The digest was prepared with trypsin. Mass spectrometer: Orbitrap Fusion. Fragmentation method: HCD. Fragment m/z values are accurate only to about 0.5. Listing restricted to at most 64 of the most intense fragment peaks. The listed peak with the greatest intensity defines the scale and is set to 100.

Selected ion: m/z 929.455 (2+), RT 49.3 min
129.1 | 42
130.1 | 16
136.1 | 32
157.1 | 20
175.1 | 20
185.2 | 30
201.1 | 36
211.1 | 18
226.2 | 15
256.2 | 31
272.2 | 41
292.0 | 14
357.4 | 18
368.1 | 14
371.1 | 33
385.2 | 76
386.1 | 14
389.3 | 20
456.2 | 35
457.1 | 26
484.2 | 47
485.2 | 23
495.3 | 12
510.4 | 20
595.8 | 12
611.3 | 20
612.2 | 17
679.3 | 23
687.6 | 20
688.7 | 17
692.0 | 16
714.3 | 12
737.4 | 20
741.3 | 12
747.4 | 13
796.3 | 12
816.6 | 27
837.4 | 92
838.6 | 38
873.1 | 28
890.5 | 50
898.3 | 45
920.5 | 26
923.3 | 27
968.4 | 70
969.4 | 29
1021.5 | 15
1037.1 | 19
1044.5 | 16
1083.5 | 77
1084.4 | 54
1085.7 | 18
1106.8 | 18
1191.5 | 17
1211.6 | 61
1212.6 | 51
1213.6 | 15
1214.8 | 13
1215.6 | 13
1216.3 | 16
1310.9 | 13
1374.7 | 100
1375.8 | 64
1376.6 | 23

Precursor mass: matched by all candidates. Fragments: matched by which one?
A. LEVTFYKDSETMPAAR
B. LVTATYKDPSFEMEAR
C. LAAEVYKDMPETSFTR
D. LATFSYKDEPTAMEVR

C
b and y ions matched: 4 for A, 6 for B, 18 for C and 4 for D.

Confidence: 0.99
Peak labels: 136.1 -> imm. Y, 157.1 -> a2 or y1-H2O, 175.1 -> y1, 185.2 -> b2, 256.2 -> b3, 385.2 -> b4, 386.1 -> b4 isotope, 484.2 -> b5, 510.4 -> y4, 611.3 -> y5, 737.4 -> y12++, 747.4 -> a7, 837.4 -> y7, 838.6 -> y7 isotope, 873.1 -> y15++, 890.5 -> b8, 920.5 -> prec-H2O++, 968.4 -> y8, 969.4 -> y8 isotope, 1021.5 -> b9, 1083.5 -> y9, 1084.4 -> y9 isotope, 1211.6 -> y10, 1212.6 -> y10 isotope, 1374.7 -> y11, 1375.8 -> y11 isotope